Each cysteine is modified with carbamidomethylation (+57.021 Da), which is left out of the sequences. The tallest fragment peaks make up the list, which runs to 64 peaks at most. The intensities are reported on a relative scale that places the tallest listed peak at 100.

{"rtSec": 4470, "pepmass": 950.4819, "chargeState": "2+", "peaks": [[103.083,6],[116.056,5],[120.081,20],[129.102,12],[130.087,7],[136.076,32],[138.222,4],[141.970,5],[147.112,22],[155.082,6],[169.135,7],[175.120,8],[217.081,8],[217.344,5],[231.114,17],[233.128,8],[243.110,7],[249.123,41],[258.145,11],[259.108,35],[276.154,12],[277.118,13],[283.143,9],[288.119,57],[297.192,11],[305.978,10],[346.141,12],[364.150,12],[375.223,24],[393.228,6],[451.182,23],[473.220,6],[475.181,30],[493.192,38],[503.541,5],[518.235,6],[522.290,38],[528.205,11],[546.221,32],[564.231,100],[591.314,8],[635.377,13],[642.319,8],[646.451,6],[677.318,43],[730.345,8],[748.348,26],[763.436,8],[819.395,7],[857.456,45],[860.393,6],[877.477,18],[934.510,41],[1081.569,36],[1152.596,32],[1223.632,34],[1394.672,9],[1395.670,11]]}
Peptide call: [Acetyl]-AYSEALAAFGNGALFVEK (prob. 90%)
Mods: acetylation on the N-terminus | Theoretical neutral mass: 1898.9414 Da | Explained intensity: 79% | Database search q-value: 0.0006 | Source protein: Pyruvate carboxylase, mitochondrial (PC, P11498) | Position in protein: 220-237 | Taxon: Homo sapiens | Observed mass: 1898.949 Da
Explained peaks: 120.081 = immonium F, 129.102 = y1-18, 130.087 = y1-17, 136.076 = immonium Y, 147.112 = y1, 217.081 = internal SE, 243.110 = internal NGA, 249.123 = a2, 258.145 = y2-18, 259.108 = b2-18, 276.154 = y2, 277.118 = b2, 288.119 = internal SEA, 346.141 = b3-18, 364.150 = b3, 375.223 = y3, 451.182 = internal YSEA, 475.181 = b4-18, 493.192 = b4, 522.290 = y4, 546.221 = b5-18, 564.231 = b5, 635.377 = y5, 677.318 = b6, 730.345 = b7-18, 748.348 = b7, 763.436 = y7, 819.395 = b8, 877.477 = y8, 934.510 = y9, 1081.569 = y10, 1152.596 = y11, 1223.632 = y12

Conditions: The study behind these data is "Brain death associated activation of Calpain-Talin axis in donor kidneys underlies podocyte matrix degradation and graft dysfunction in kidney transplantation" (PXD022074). The specimen is from Homo sapiens. Recorded for this sample: run type: fraction series; material: kidney cortex biopsy, pooled; fraction: gel slice 06. The proteins underwent trypsin digestion. MS instrument: Q Exactive HF.